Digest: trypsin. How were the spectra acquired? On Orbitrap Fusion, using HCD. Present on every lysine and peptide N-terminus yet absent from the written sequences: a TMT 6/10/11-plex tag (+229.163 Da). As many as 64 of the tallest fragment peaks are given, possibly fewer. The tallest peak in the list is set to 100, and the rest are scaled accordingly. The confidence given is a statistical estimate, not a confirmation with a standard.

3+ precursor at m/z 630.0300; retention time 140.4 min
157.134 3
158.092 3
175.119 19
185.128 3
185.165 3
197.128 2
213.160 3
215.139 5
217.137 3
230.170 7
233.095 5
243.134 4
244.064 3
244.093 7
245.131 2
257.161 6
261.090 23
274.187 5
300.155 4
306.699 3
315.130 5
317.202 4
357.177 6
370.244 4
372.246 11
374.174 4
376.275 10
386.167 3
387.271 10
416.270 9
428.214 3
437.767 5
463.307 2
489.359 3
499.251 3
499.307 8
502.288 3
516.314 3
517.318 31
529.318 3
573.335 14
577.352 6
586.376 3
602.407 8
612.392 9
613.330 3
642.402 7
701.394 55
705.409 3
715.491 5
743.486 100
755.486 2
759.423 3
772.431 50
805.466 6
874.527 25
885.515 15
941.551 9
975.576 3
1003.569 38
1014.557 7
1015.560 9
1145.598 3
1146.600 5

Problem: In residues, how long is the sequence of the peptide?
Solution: 16 residues long.

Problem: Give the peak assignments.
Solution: y1 at 175.119, y2 at 274.187, y3 at 387.271, y4 at 516.314, y5 at 573.335, y7 at 701.394, y8 at 772.431, y9 at 885.515, y10 at 1014.557, y11 at 1145.598, b1 at 317.202, b2 at 416.270, b3 at 517.318, b5 at 743.486, b6 at 874.527, b7 at 1003.569, y1-NH3 at 158.092, y2-NH3 at 257.161, y3-NH3 at 370.244, y6-NH3 at 613.330, b3-H2O at 499.307, b4-H2O at 612.392, a5 at 715.491, a7 at 975.576, internal LA-CO at 157.134, internal LA at 185.128, internal LV-CO at 185.165, internal TL-H2O at 197.128, internal LV at 213.160, internal TL at 215.139, internal IM-CO at 217.137, internal ME-CO at 233.095, internal EL at 243.134, internal GGE at 244.093, internal IM at 245.131, internal ME at 261.090, internal GEL at 300.155, internal AGGE at 315.130, internal GGEL at 357.177, internal IME at 374.174, tag ion at 230.170, y10 isotope at 1015.560

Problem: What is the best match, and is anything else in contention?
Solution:
* SVTLIMELAAGGELVR | 99%

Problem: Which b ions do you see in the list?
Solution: b1, b2, b3, b5, b6 and b7.

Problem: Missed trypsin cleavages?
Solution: No missed sites.

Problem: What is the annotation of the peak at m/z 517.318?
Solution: At m/z 517.318: b3, corresponding to the first 3 residues (SVT), charge 1+.

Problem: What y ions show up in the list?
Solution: y1, y2, y3, y4, y5, y7, y8, y9, y10 and y11.